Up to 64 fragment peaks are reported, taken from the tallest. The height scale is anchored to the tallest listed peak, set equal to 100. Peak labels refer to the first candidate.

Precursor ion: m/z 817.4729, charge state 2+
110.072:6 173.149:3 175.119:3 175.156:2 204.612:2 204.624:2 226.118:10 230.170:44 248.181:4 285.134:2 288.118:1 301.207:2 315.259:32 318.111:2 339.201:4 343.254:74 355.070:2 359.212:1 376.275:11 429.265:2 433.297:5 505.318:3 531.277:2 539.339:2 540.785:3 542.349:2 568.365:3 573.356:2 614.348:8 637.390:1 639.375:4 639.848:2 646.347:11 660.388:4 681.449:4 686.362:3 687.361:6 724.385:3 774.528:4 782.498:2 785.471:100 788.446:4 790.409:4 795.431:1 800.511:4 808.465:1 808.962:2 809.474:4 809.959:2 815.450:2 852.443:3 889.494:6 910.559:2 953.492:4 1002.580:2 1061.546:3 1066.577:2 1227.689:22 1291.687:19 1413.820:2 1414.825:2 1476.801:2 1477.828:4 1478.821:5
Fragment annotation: y1 376.275, y2 433.297, y5 724.385, y7 852.443, y8 953.492, y9 1066.577, y11 1291.687, y11++ 646.347, b1 343.254, b3 568.365, b4 681.449, b5 782.498, b7 910.559, y4-CH4SO 573.356, y5-CH4SO 660.388, y7-CH4SO 788.446, y8-CH4SO 889.494, y9-CH4SO 1002.580, y11-CH4SO 1227.689, y11-CH4SO++ 614.348, a1 315.259, parent-CH4SO++ 785.471, parent-H2O++ 808.465, parent-NH3++ 808.962, int PQI 339.201, whole tag 230.170
Call: [+229.1629]-IPQITGASGM[+15.9949]GK[+229.1629]
Match probability: 99%
Mods: a TMT 6/10/11-plex tag on the N-terminus, oxidation on M10 and a TMT 6/10/11-plex tag on K12
Calculated monoisotopic mass: 1632.9275 Da
Mass error: +2.3 ppm
Intensity explained: 77%
Cleavages seen: 7 of 11
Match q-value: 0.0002
From protein: Rho termination factor, N-terminal domain (DQK91_04380, A0A6P1ZP84)
Protein positions: 14-25
Protein's organism: Oceanidesulfovibrio marinus
Neutral mass: 1632.931 Da

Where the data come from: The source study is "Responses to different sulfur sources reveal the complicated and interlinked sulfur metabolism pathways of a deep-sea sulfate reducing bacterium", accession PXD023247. Taxonomy: Oceanidesulfovibrio marinus. Sample details: run type: fraction series; strain: CS1; material: cells. Digestion of the proteins employed trypsin. Spectra from Q Exactive Plus, fragmentation method HCD.